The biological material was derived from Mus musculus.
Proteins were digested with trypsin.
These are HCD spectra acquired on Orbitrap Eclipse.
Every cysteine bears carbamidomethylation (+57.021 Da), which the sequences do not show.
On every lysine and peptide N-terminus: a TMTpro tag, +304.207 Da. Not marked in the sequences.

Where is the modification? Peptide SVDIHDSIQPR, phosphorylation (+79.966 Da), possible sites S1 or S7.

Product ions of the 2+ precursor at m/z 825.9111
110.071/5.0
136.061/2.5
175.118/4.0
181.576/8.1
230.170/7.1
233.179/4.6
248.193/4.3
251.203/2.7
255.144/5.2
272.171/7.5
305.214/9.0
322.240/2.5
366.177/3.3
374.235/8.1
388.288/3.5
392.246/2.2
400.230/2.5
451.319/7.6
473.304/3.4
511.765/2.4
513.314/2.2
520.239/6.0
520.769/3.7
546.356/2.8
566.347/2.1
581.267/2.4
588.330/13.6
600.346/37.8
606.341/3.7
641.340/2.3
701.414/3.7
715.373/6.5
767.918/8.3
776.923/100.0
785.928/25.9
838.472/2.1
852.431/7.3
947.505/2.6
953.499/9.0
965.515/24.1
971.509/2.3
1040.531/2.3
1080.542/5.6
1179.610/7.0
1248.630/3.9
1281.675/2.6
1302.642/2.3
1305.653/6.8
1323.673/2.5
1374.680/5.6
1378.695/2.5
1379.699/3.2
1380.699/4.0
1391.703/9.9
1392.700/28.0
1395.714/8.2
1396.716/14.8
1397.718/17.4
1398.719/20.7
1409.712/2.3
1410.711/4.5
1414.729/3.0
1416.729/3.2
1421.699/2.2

The site is S1, and the peptide is written S[Phospho]VDIHDSIQPR. Take y5 at 600.346, y7 at 852.431 and y8 at 965.515: this evidence fits S1 and not S7.

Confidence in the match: 0.99
Peak annotations:
110.071,imm H
175.118,y1
255.144,y2-NH3
272.171,y2
305.214,whole tag
366.177,int(DIH)
400.230,y3
473.304,b2-H3PO4
513.314,y4
520.769,b7-H3PO4²⁺
588.330,b3-H3PO4
600.346,y5
641.340,b9-H3PO4²⁺
701.414,b4-H3PO4
715.373,y6
776.923,precursor-H3PO4²⁺
838.472,b5-H3PO4
852.431,y7
947.505,y8-H2O
953.499,b6-H3PO4
965.515,y8
1040.531,b7-H3PO4
1080.542,y9
1179.610,y10
1281.675,b9-H3PO4